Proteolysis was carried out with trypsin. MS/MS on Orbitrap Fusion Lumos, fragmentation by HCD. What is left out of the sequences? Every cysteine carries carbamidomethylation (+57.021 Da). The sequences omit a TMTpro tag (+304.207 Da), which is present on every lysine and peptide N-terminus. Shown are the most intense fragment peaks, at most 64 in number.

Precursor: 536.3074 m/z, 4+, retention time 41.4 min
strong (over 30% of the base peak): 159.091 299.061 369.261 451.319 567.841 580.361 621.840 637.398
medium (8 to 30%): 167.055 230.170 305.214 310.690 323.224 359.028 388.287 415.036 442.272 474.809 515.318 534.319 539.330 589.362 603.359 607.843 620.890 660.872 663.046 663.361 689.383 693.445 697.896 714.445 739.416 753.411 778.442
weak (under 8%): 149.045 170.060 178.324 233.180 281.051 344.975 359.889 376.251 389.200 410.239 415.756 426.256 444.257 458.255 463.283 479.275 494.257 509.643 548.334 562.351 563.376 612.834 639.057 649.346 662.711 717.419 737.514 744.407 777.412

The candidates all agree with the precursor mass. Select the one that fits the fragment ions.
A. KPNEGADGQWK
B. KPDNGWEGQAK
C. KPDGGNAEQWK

Candidate A: KPNEGADGQWK. Number of matched b and y ions: 11 for A, 3 for B and 6 for C.

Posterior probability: 0.99
Fragment ions:
- imm(W), 159.091
- intact tag, 305.214
- y2-NH3(2+), 310.690
- b1(2+), 369.261
- y1, 451.319
- b3(2+), 474.809
- b4(2+), 539.330
- b5(2+), 567.841
- b6(2+), 603.359
- y2, 637.398
- b7(2+), 660.872
- b8(2+), 689.383
- b1, 737.514
- b9-H2O(2+), 744.407
- b9(2+), 753.411